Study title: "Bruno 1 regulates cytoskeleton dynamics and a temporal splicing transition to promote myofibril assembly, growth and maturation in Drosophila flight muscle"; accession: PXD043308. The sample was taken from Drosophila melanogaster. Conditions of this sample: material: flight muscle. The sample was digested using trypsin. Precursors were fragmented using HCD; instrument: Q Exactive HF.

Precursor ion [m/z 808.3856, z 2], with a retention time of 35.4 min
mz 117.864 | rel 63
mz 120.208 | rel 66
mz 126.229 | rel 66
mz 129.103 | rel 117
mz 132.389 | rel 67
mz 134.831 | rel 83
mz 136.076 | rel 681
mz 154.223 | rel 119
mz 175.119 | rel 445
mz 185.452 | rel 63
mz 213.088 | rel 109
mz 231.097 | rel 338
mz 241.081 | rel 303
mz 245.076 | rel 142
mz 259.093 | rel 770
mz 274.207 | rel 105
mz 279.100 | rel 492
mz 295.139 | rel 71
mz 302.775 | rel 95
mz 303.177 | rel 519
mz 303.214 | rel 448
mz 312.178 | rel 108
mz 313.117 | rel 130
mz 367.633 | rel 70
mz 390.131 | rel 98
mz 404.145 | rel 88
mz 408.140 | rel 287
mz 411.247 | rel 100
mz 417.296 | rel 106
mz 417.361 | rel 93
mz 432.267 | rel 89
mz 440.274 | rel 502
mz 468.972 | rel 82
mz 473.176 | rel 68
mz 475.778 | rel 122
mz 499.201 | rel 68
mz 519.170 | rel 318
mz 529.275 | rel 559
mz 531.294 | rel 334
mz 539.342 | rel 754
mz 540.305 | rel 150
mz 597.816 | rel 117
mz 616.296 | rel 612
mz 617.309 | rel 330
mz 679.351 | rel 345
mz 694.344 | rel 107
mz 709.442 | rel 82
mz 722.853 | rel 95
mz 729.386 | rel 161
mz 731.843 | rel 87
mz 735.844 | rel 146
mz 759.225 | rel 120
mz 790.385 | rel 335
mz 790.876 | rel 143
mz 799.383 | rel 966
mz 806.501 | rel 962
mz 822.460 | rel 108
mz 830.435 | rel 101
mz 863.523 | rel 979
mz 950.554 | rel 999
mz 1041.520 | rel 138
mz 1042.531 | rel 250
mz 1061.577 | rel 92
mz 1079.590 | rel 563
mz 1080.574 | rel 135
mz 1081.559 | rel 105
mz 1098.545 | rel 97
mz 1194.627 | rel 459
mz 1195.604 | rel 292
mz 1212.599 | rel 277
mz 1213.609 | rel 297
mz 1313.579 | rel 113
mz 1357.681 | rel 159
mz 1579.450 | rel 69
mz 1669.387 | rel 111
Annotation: 129.10 [y1-H2O+] | 136.08 [immonium Y] | 231.10 [a2+] | 241.08 [b2-H2O+] | 245.08 [DE internal] | 259.09 [b2+] | 279.10 [YD internal] | 303.21 [y2+] | 390.13 [EYD-H2O internal] | 404.15 [b3-H2O+] | 408.14 [EYD internal] | 432.27 [y8++] | 440.27 [y3+] | 475.78 [y9++] | 519.17 [b4-H2O+] | 531.29 [y10-H2O++] | 539.34 [y4+] | 540.31 [y10++] | 597.82 [y11++] | 679.35 [y12++] | 709.44 [y6+] | 799.38 [p-H2O++] | 806.50 [y7+] | 863.52 [y8+] | 950.55 [y9+] | 1061.58 [y10-H2O+] | 1079.59 [y10+] | 1194.63 [y11+] | 1313.58 [b12+] | 1357.68 [y12+]
Peptide candidates:
* EEYDESGPGIVHRK (prob. 90%)
Molecular formula: C69H106N20O25 | Monoisotopic mass: 1614.7638 Da | Precursor error: -4.4 ppm | Matched intensity: 62% | Cleavages seen: 10 of 13 | Measured neutral mass: 1614.757 Da | Stretches of unproven order: G9-I10, R13-K14